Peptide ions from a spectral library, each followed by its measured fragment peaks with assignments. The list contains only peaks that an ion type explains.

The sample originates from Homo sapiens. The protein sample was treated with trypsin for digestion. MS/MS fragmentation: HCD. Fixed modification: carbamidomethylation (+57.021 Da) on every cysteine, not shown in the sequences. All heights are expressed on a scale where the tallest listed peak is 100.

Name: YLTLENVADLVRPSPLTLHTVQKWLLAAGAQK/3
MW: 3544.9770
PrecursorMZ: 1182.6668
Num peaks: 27
110.071 29 H immonium
136.075 91 Y immonium
187.143 33 LT-CO internal
215.138 26 LT internal
249.159 100 a2
258.143 14 y2-NH3
277.154 63 b2
346.208 10 y3
360.190 38 b3-H2O
378.201 38 b3
403.229 31 y4
474.268 29 y5
545.303 29 y6
658.385 29 y7
775.940 12 y14++
957.547 43 y9
1080.110 11 y20++
1085.634 31 y10
1090.610 22 y30+++
1231.664 10 b11
1264.245 13 y23++
1357.265 27 y25++
1379.239 12 b24-H2O++
1387.748 21 b12
1413.817 26 y13
1463.818 12 y27++
1636.425 12 b30++
Reliability: 99%

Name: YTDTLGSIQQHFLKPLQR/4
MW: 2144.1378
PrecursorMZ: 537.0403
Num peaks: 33
136.075 68 Y immonium
189.085 4 TD-CO internal
217.082 14 TD internal
237.123 46 a2
257.161 3 y4++
265.118 34 b2
318.128 5 TDT internal
463.179 3 b4-H2O
469.944 4 y11+++
470.277 5 y11+++ isotope
481.192 5 b4
513.316 19 y4
517.963 53 y13+++
518.296 66 y13+++ isotope
519.813 4 y8++
532.538 14 p-H2O++++
532.789 29 p-NH3++++
533.038 19 p-NH3++++ isotope
555.657 35 y14+++
583.842 11 y9++
584.342 11 y9++ isotope
589.337 23 y15+++
627.682 49 y16+++
628.015 100 y16+++ isotope
639.361 12 y10-NH3++
641.406 4 y5
647.866 17 y10++
661.365 21 y17+++
661.698 40 y17+++ isotope
704.411 12 y11++
747.923 20 y12++
776.439 90 y13++
832.985 22 y14++
Reliability: 99%

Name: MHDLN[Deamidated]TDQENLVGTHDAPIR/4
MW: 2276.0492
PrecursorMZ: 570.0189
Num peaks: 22
101.071 38 Q immonium
102.055 55 E immonium
110.072 100 H immonium
175.119 54 y1
269.106 61 b2
288.203 22 y2
354.694 35 y6++
384.133 52 b3
385.255 26 y3
433.728 62 y8++
456.293 58 y4
483.262 95 y9++
497.215 28 b4
539.802 27 y10++
596.828 32 y11++
612.242 20 b5
652.836 16 y12-NH3++
661.348 23 y12++
708.380 29 y6
713.292 29 b6
866.448 71 y8
965.515 22 y9
Reliability: 98%